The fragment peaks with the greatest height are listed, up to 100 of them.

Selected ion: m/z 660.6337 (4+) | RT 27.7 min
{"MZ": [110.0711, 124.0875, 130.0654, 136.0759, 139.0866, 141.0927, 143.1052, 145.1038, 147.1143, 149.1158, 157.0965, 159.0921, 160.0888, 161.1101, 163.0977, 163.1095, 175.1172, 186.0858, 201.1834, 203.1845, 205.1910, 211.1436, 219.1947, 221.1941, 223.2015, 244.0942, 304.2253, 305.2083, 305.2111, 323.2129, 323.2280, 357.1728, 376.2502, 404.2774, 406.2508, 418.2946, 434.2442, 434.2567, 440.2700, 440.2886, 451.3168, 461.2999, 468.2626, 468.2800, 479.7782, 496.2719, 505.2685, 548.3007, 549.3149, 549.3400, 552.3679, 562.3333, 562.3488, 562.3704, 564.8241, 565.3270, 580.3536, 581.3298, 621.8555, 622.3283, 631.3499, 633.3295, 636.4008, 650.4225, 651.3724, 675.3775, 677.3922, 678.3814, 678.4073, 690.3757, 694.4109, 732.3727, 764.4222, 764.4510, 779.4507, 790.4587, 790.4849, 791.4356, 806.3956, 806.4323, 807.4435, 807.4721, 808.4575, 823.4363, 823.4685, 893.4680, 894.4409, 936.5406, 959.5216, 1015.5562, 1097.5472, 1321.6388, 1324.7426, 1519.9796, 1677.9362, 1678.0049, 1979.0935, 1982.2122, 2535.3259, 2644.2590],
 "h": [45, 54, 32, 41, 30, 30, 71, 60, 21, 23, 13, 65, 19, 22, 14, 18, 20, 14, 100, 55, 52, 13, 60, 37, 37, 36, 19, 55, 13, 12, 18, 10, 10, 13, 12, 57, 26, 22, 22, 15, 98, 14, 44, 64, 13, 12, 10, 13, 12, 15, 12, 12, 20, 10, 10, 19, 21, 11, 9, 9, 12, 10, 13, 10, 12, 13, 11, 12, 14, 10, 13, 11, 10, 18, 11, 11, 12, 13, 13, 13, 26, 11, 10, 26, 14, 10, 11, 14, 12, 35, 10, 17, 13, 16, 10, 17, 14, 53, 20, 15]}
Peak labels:
ion	m/z
cleaved tag	305.21
b1	418.29
y1	451.32
b2	549.34
y2	552.37
b3	677.39
y4	764.45
b4	806.43
y8	1519.98
Candidate: [iTRAQ8plex]-IMQEEGQPLK[iTRAQ8plex]LPDTK[iTRAQ8plex]
Assignment confidence: probable
Could also be: n/a
Elemental formula: C96[13C]21H199N28[15N]3O34S; Monoisotopic mass: 2638.5132 Da; Intensity explained: 11%; Source protein: PAT complex subunit CCDC47 (CCDC47, A0ABI7XCE1); Position in protein: 342-356; Taxon: Felis catus

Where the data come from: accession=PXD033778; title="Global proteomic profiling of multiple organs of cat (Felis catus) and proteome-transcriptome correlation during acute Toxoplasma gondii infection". Sample organism: Felis catus. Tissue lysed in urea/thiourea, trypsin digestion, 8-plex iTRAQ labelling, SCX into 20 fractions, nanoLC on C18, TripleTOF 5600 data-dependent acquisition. Digest: trypsin. Analysis was carried out on TripleTOF 5600.